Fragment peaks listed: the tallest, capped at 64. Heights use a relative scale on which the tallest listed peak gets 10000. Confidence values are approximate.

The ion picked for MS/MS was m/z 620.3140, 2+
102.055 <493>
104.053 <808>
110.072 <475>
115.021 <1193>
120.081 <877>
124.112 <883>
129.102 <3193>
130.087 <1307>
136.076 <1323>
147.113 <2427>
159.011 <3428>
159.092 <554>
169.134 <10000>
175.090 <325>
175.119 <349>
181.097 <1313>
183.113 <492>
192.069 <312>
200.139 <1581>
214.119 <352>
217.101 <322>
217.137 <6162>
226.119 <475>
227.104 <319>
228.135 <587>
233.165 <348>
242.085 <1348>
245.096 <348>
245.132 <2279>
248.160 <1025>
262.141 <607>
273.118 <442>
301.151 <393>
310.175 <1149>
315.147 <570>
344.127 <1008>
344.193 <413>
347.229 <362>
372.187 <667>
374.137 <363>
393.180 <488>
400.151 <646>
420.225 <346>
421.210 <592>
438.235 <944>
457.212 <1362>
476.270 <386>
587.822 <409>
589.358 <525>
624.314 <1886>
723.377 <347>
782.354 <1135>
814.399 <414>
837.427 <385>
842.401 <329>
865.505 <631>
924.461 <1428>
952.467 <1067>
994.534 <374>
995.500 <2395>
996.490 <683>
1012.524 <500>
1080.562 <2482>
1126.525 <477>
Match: LMASNVWQYK, firm
Modified residues: none | Monoisotopic mass: 1238.6118 Da | Bonds covered: 9 of 9 | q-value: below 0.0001 | Observed mass: 1238.613 Da | Order not shown by the fragments: none
What each peak is: [(104.05, "M immonium"), (129.10, "y1-H2O"), (130.09, "y1-NH3"), (136.08, "Y immonium"), (147.11, "y1"), (159.09, "W immonium"), (217.14, "a2"), (245.13, "b2"), (273.12, "ASN internal"), (301.15, "SNV internal"), (310.18, "y2"), (372.19, "ASNV internal"), (420.23, "y3-H2O"), (421.21, "y3-NH3"), (438.24, "y3"), (624.31, "y4"), (723.38, "y5"), (837.43, "y6"), (924.46, "y7"), (995.50, "y8"), (1126.53, "y9")]

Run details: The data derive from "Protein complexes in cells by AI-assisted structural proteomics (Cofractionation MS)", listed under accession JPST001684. The origin of the sample is Bacillus subtilis subsp. subtilis str. 168. Conditions of this sample: strain: 168. The proteins had been digested by trypsin. The data come from Q Exactive.